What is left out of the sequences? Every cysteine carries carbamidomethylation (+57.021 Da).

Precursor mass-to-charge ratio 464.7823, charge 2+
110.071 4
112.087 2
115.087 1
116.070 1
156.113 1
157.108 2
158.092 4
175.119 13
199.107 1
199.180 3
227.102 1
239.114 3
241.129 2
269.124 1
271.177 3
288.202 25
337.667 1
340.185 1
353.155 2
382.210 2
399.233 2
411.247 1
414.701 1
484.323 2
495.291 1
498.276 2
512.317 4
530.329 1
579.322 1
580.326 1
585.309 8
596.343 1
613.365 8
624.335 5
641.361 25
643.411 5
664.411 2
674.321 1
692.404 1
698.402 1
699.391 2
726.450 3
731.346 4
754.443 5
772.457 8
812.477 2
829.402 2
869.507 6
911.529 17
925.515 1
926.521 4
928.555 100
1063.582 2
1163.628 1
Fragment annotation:
* 175.12 = y1
* 288.20 = y2
* 530.33 = y4
* 643.41 = y5
* 772.46 = y6
* 399.23 = b3
* 512.32 = b4
* 641.36 = b5
* 754.44 = b6
* 157.11 = y1-H2O
* 158.09 = y1-NH3
* 271.18 = y2-NH3
* 269.12 = b2-NH3
* 382.21 = b3-NH3
* 495.29 = b4-NH3
* 624.34 = b5-NH3
* 484.32 = a4
* 613.37 = a5
* 726.45 = a6
* 928.56 = precursor
* 112.09 = imm R-NH3
Best match: RELLELR
Confidence: 85%
Also possible: RELIELR, probability 10%
I/L variants: identical fragment masses.
Chemical formula: C40H73N13O12 | Monoisotopic mass: 927.5502 Da | Intensity explained: 72%

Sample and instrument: Digestion of the proteins employed trypsin. The experiment used Orbitrap Fusion Lumos as its mass spectrometer.